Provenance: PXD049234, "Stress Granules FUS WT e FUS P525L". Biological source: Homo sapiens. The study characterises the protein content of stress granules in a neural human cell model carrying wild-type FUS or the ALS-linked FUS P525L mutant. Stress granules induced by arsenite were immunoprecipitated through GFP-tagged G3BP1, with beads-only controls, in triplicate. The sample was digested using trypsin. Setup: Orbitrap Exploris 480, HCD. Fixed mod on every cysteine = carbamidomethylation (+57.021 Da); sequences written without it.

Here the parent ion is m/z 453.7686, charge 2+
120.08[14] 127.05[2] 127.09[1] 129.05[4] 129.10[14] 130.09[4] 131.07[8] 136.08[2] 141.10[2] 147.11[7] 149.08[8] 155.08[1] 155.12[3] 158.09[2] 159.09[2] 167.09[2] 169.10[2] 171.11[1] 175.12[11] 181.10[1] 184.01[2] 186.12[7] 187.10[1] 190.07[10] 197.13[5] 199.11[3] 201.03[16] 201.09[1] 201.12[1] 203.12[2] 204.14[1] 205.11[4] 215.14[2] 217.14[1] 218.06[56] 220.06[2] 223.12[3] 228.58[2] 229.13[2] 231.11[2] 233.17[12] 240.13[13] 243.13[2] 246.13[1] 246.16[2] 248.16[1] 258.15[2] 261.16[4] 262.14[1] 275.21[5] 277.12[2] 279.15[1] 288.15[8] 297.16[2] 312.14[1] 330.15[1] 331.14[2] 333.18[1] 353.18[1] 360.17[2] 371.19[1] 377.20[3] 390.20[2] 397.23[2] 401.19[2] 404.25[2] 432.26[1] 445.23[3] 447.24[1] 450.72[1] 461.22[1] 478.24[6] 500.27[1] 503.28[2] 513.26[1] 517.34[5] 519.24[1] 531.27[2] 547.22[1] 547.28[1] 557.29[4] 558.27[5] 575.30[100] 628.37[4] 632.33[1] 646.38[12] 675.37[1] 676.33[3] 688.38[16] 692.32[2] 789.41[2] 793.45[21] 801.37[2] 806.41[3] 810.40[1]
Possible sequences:
  IFELEKK, 0.99
Modified residues: none
Chemical formula: C43H71N9O12
Calculated monoisotopic mass: 905.5222 Da
Precursor error: +0.5 ppm
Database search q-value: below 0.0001
Protein match: Centrosomal protein of 55 kDa (CEP55, Q53EZ4)
Residues: 202-208
Neutral mass: 905.523 Da
Order not shown by the fragments: none
Annotation:
  120.08 imm. F
  129.10 y1-H2O
  130.09 y1-NH3
  147.11 y1
  233.17 a2
  261.16 b2
  275.21 y2
  390.20 b3
  397.23 y6 2+
  404.25 y3
  503.28 b4
  517.34 y4
  628.37 y5-H2O
  632.33 b5
  646.38 y5
  793.45 y6
Looks chimeric with: GCIPTMAR, 2+, precursor 453.22. Ions: y1 175.12, b2 218.06, y2 246.16, b3 331.14, y3 377.20, y4 478.24, y5 575.30, y6 688.38